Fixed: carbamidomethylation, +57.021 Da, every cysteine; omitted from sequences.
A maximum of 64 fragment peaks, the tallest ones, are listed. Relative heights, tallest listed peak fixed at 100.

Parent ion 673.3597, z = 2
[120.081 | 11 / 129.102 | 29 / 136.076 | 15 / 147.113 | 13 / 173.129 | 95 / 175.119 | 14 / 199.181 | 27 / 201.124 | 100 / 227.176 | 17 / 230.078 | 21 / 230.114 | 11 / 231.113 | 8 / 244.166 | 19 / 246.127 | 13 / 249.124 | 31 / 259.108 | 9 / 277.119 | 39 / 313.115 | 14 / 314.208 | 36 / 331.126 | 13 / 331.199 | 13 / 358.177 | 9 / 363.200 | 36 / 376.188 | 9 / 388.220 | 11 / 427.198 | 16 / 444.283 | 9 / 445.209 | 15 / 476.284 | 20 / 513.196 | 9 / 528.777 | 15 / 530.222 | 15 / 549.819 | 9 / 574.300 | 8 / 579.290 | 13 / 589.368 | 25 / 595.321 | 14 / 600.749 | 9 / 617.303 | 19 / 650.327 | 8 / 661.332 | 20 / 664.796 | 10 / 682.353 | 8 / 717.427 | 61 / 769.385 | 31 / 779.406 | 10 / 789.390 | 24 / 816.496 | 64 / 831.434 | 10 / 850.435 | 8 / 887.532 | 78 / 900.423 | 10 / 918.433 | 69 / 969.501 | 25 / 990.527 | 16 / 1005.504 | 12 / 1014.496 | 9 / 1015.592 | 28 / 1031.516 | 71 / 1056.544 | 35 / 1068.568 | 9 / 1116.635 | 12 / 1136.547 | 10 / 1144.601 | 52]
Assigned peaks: 175.119 [y1]; 230.078 [b2]; 313.115 [b3-H2O]; 314.208 [internal-LLS]; 331.126 [b3]; 363.200 [y3]; 476.284 [y4]; 513.196 [b5-NH3]; 530.222 [b5]; 549.819 [y10-H2O 2+]; 589.368 [y5]; 717.427 [y6]; 816.496 [y7]; 887.532 [y8]; 1015.592 [y9]; 1116.635 [y10]
Suggested sequence: DNTQAVQLLSTR (secure)
Modified residues: none
Chemical formula: C55H96N18O21
Theoretical neutral mass: 1344.6997 Da
Bond coverage: 9 of 11
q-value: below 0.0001
Observed mass: 1344.705 Da
Residues whose order the peaks leave open: D1-N2, S10-T11

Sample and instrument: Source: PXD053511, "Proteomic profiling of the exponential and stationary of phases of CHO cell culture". Organism of origin: Cricetulus griseus. Conditions of this sample: strain: CHO-K1GS (non-antibody producing); material: cell pellet; medium: CD FortiCHO with 4 mM L-glutamine; treatment: cycloheximide before harvest; dose: 100 µg/ml for 5 min; time: 96 h (exponential phase). Digestion protease: trypsin. The instrument was Orbitrap Eclipse, and the fragmentation method was HCD.